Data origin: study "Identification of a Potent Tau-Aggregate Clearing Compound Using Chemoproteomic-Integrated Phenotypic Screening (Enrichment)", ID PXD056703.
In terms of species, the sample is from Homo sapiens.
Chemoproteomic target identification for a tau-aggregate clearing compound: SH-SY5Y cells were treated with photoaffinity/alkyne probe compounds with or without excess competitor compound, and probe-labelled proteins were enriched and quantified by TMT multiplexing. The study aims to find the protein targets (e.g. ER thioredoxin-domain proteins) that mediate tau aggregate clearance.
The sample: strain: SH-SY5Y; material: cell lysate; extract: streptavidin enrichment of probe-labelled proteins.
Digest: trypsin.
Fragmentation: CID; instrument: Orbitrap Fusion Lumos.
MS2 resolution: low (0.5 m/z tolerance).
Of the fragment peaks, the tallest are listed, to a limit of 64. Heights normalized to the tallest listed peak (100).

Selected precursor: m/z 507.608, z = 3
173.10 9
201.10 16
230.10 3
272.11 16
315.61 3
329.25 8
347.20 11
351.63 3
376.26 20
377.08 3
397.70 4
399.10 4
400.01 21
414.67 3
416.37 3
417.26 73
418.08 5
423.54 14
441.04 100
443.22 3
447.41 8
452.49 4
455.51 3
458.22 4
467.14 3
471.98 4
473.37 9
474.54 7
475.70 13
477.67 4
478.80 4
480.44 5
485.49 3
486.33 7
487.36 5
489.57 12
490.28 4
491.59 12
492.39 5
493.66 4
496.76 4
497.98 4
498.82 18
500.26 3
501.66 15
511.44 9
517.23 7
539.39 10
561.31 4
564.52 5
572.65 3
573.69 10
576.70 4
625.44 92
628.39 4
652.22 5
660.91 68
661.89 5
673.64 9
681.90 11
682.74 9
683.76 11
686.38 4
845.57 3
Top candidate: TVAPMPPAQDHK[TMT6plex]
Confidence: 99%
PTMs: a TMT 6/10/11-plex tag on K12
Formula: C64[13C]4H110N17[15N]O19S
Explained intensity: 58%
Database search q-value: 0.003
Species: Homo sapiens
Observed mass: 1519.802 Da
Residues the ladder does not order: T1-V2, P4-M5, P6-Q9, D10-H11
Peak labels:
- y10+++, 441.04
- y9++, 625.44
- y9+++, 417.26
- y10++, 660.91
- y1+, 376.26
- b3+, 272.11
- b2+, 201.10
- precursor-H2O+++, 501.66
- b11++, 573.69
- a2+, 173.10
- y7++, 511.44
- y3+, 628.39
- b5+, 500.26
- y1+ isotope, 377.08